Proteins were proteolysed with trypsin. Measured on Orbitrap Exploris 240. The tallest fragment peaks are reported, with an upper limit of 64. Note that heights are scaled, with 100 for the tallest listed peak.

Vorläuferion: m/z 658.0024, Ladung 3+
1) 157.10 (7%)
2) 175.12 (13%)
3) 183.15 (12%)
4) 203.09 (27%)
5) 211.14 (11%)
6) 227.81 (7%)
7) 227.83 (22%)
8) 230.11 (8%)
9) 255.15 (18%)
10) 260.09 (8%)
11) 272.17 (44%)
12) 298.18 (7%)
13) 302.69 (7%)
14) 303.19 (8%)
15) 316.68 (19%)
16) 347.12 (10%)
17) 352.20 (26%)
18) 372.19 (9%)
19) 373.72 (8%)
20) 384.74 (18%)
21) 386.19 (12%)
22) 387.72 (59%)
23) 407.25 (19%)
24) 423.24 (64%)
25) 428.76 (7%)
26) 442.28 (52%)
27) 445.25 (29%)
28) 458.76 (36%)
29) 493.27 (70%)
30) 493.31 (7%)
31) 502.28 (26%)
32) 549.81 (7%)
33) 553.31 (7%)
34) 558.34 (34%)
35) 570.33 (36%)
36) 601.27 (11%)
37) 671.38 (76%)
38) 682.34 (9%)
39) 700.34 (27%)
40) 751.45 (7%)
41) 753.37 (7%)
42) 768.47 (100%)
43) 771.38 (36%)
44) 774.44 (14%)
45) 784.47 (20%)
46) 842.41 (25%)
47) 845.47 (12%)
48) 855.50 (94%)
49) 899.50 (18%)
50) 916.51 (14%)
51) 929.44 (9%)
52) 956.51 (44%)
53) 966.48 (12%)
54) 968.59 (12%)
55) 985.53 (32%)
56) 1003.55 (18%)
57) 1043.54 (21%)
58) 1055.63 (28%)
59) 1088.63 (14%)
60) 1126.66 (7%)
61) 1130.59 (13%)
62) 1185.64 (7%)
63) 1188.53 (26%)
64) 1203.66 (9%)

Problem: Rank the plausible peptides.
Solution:
  TFHTGGVAASSGDITQGLPR	very strong

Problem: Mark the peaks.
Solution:
y1: 175.12
AAS internal: 230.11
y2-NH3: 255.15
SGD internal: 260.09
y2: 272.17
SSGD internal: 347.12
b3: 386.19
y4: 442.28
y5-NH3: 553.31
y5: 570.33
b6: 601.27
y6: 671.38
b7-H2O: 682.34
b7: 700.34
b8-H2O: 753.37
b8: 771.38
y7: 784.47
b9: 842.41
y8: 899.50
b10: 929.44
y9: 956.51
y10: 1043.54
y11: 1130.59
b13: 1188.53

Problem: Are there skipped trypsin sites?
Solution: No.